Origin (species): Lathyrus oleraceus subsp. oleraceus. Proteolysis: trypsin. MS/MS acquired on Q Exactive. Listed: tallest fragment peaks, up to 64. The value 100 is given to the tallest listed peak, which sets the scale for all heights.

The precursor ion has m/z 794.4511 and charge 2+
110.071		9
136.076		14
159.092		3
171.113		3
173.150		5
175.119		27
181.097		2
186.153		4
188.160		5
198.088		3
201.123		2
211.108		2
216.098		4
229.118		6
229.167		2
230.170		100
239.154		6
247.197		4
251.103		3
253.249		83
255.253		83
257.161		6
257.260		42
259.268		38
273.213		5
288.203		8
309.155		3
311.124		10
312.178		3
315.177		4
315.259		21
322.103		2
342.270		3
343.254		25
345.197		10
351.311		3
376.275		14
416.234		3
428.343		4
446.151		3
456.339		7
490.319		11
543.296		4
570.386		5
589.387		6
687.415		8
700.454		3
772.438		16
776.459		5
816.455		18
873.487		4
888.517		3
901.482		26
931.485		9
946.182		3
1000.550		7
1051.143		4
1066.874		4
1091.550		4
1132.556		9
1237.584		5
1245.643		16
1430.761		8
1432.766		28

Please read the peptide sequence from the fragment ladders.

Precursor m/z 794.4511, charge 2+, neutral mass 1586.888 Da.

The y ions, taken from the C-terminus, build up from water plus a proton (19.018):
y1 175.119: +156.101 = R
y? 687.415: +512.296 = a stretch that the mass alone does not identify
y? 816.455: +129.040 = E
y? 931.485: +115.030 = D
y? 1132.556: +201.071 = possibly N + S (order not shown)
y? 1245.643: +113.087 = L/I
Whole peptide (MH+) minus the last y ion: 342.25 = L/I with the terminal +229.16

The b ladder begins at 1.007 (a proton) and is read from the N-terminus:
b1 343.254: +342.247 = L/I with the terminal +229.16
b2 456.339: +113.085 = L/I
b3 570.386: +114.047 = N
b5 772.438: +202.052 = possibly D + S (order not shown)
b6 901.482: +129.044 = E
b7 1000.550: +99.068 = V

The complement of y 931.485 lies 87.03 from b 570.386: S
The complement of y 175.119 lies 413.23 from b 1000.550: a stretch that the mass alone does not identify

Reading, N- to C-terminus: (tmt)-LLNSDEV(413.23 Da)R (unresolved stretches are given as masses). Mass does not tell L from I, so L stands for either.

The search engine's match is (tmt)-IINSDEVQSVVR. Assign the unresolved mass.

The gap of 413.23 is QSVV, calculated 413.227.
The whole peptide comes to 1586.883 Da, against 1586.888 measured.

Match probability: 99%
Interpreted peaks: 175.12 (y1), 230.17 (whole tag), 257.16 (y2-NH3), 315.26 (a1), 343.25 (b1), 428.34 (a2), 446.15 (internal NSDE), 456.34 (b2), 570.39 (b3), 687.42 (y6), 772.44 (b5), 816.46 (y7), 873.49 (a6), 901.48 (b6), 931.49 (y8), 1000.55 (b7), 1132.56 (y10), 1245.64 (y11)